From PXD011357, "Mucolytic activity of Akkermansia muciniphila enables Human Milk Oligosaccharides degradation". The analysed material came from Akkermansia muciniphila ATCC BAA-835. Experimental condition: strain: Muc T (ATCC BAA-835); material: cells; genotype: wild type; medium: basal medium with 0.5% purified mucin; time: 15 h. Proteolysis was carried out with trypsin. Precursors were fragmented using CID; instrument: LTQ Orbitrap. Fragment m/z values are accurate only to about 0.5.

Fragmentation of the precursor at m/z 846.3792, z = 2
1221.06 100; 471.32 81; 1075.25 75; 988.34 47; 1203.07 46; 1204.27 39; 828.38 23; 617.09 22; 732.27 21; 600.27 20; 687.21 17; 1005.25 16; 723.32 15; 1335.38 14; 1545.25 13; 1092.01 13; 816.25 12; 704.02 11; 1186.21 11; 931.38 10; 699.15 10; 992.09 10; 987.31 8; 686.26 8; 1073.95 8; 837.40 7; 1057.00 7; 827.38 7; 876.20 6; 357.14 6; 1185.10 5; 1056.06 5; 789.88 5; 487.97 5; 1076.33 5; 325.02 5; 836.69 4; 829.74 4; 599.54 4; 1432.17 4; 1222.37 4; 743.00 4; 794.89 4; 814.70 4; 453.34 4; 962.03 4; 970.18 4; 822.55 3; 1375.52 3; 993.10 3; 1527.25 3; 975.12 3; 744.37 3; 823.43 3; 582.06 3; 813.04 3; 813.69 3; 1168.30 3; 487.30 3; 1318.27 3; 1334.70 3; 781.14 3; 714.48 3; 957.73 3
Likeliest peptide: LDQMESGDESEPGGLK - confident
Mods: none; Chemical formula: C68H110N18O30S; Error: +4.9 ppm; From protein: DNA-directed RNA polymerase subunit beta (rpoB, B2UQY2); Residues: 1003-1018; Measured neutral mass: 1690.744 Da; Order not shown by the fragments: G14-L15
Peak assignments: 471.32: y5+ | 487.97: b4+ | 582.06: y6-H2O+ | 600.27: y6+ | 617.09: b5+ | 686.26: b6-H2O+ | 687.21: y7+ | 704.02: b6+ | 723.32: y14-H2O++ | 732.27: y14++ | 743.00: b7-H2O+ | 789.88: y15++ | 816.25: y8+ | 837.40: p-H2O++ | 876.20: b8+ | 931.38: y9+ | 970.18: y10-H2O+ | 987.31: b9-H2O+ | 988.34: y10+ | 1005.25: b9+ | 1075.25: y11+ | 1076.33: y11+ isotope | 1092.01: b10+ | 1221.06: b11+ | 1318.27: b12+ | 1335.38: y13+ | 1375.52: b13+ | 1545.25: b15+